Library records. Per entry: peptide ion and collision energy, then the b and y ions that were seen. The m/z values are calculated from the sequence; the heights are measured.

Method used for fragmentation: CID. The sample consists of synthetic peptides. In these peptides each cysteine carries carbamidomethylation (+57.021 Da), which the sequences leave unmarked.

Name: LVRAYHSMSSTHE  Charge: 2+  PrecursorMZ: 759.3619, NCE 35
(285.119 : 14) y2
(386.167 : 12) y3
(473.199 : 13) y4
(560.231 : 28) y5
(603.361 : 60) b5
(685.835 : 100) b12++
(691.272 : 26) y6
(702.820 : 32) y12++
(740.420 : 31) b6
(778.304 : 12) y7
(915.362 : 37) y8
(958.493 : 47) b8
(1045.525 : 23) b9
(1132.557 : 30) b10
(1149.463 : 5) y10
(1233.604 : 22) b11

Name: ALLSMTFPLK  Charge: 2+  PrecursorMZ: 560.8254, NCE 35
(185.128 : 26) b2
(260.197 : 2) y2
(298.213 : 26) b3
(303.186 : 1) y5++
(357.250 : 41) y3
(368.707 : 1) y6++
(385.245 : 21) b4
(412.223 : 1) y7++
(468.765 : 72) y8++
(504.318 : 78) y4
(516.285 : 16) b5
(525.307 : 6) y9++
(605.366 : 50) y5
(617.333 : 37) b6
(736.406 : 39) y6
(764.401 : 14) b7
(823.438 : 100) y7
(861.454 : 1) b8
(936.522 : 97) y8
(974.538 : 7) b9
(1049.606 : 1) y9

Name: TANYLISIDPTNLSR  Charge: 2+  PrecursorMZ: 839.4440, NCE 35
(262.151 : 2) y2
(287.135 : 1) b3
(375.235 : 2) y3
(450.198 : 3) b4
(458.248 : 1) y8++
(489.278 : 2) y4
(558.306 : 1) y10++
(563.282 : 14) b5
(590.326 : 1) y5
(676.366 : 24) b6
(687.378 : 42) y6
(696.380 : 1) y12++
(753.402 : 3) y13++
(763.398 : 8) b7
(788.920 : 1) y14++
(802.405 : 100) y7
(876.483 : 11) b8
(915.489 : 21) y8
(991.509 : 15) b9
(1002.521 : 83) y9
(1088.562 : 1) b10
(1115.605 : 34) y10
(1189.610 : 1) b11
(1228.690 : 10) y11
(1303.653 : 2) b12
(1391.753 : 2) y12
(1416.737 : 3) b13
(1503.769 : 1) b14
(1505.796 : 1) y13

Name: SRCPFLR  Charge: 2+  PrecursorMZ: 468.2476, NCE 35
(175.119 : 49) y1
(244.140 : 24) b2
(251.116 : 1) b4++
(266.666 : 1) y4++
(288.203 : 7) y2
(324.650 : 4) b5++
(346.681 : 15) y5++
(381.192 : 6) b6++
(404.171 : 24) b3
(424.732 : 10) y6++
(435.271 : 10) y3
(501.224 : 2) b4
(532.324 : 100) y4
(648.292 : 51) b5
(692.355 : 100) y5
(761.376 : 97) b6

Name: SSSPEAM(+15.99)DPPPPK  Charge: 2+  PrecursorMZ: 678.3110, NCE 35
(244.166 : 1) y2
(262.103 : 1) b3
(341.218 : 5) y3
(359.156 : 1) b4
(434.715 : 1) y8++
(438.271 : 3) y4
(488.199 : 1) b5
(535.324 : 100) y5
(547.763 : 44) y10++
(559.236 : 2) b6
(591.279 : 24) y11++
(634.795 : 1) y12++
(650.351 : 3) y6
(706.271 : 2) b7
(797.386 : 3) y7
(821.298 : 77) b8
(868.423 : 5) y8
(918.351 : 1) b9
(997.466 : 1) y9
(1015.404 : 2) b10
(1094.519 : 5) y10
(1112.456 : 1) b11
(1181.551 : 1) y11
(1209.509 : 1) b12

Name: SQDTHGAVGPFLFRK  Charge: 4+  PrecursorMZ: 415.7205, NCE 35
(147.113 : 8) y1
(150.766 : 1) y3+++
(152.111 : 1) y2++
(188.460 : 5) y4+++
(216.098 : 100) b2
(225.645 : 8) y3++
(237.483 : 2) y5+++
(269.834 : 6) y6+++
(282.187 : 19) y4++
(285.119 : 15) b5++
(303.214 : 10) y2
(331.125 : 51) b3
(345.543 : 11) y9+++
(349.149 : 10) b7++
(364.550 : 16) y10+++
(404.247 : 75) y6++
(410.237 : 43) y11+++
(427.194 : 17) b9++
(432.758 : 40) y7++
(450.282 : 68) y3
(475.720 : 17) b10++
(482.261 : 3) y13+++
(482.292 : 3) y8++
(517.811 : 30) y9++
(524.948 : 57) y14+++
(546.322 : 79) y10++
(549.254 : 26) b11++
(563.366 : 37) y4
(569.231 : 7) b5
(614.851 : 15) y11++
(665.375 : 2) y12++
(679.330 : 1) b13++
(697.290 : 1) b7
(710.435 : 9) y5
(722.888 : 2) y13++
(796.358 : 2) b8
(807.488 : 2) y6
(853.380 : 2) b9
(864.509 : 1) y7
(963.577 : 1) y8
(1097.501 : 1) b11